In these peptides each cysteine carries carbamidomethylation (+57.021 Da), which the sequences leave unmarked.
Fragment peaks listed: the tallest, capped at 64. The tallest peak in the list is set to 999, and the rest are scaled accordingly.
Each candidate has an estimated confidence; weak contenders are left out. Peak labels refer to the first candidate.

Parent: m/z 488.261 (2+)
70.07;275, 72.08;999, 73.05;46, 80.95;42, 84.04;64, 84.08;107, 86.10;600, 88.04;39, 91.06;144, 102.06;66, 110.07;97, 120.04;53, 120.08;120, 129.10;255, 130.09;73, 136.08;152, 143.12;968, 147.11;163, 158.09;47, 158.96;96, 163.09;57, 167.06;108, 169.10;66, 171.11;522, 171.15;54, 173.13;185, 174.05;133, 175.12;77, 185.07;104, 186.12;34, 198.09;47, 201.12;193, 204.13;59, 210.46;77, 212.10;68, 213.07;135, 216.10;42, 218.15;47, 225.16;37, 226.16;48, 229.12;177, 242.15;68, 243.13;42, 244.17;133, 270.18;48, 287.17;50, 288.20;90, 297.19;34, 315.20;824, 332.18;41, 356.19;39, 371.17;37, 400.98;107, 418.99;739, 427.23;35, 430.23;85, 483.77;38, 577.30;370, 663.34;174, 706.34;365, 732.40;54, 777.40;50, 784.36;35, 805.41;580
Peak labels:
ion	m/z
immonium P	70.07
immonium V	72.08
immonium E-H2O	84.04
immonium K-NH3	84.08
immonium D	88.04
immonium E	102.06
immonium F	120.08
y1-H2O	129.10
y1-NH3	130.09
a2	143.12
y1	147.11
int(PA)	169.10
b2	171.11
y2-NH3	201.12
y2	218.15
int(VE)	229.12
b3	270.18
y3-H2O	297.19
y3	315.20
y4	430.23
y5	577.30
y6	706.34
y7	805.41
Peptide: AVVEFDPAK
P(correct): 99%
Other possibilities: nothing close
Mods: none
Theoretical neutral mass: 974.5073 Da
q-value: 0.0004
From protein: Copper-exporting P-type ATPase A (copA1, A0A060HNB6)
Organism: Nitrososphaera viennensis
Order taken from the database: A1-V2

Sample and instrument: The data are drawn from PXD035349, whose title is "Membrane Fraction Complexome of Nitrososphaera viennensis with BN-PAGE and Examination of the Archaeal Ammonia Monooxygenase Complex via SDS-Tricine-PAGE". Derived from Nitrososphaera viennensis EN76. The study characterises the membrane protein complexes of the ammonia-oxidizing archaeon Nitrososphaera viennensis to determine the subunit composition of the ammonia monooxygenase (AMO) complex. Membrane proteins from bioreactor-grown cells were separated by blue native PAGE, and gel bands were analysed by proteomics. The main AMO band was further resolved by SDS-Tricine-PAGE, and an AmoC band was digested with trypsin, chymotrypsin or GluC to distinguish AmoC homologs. Sample details: strain: EN76; material: membrane fraction; medium: freshwater medium with ammonium chloride and pyruvate; setting: continuous bioreactor culture; extract: n-dodecyl-beta-D-maltoside solubilised membrane proteins, gel bands. The protease used was trypsin. The experiment used Q Exactive HF as its mass spectrometer. These are deconvoluted peaks, so an ion of higher charge, the precursor included, can appear at its 1+ m/z.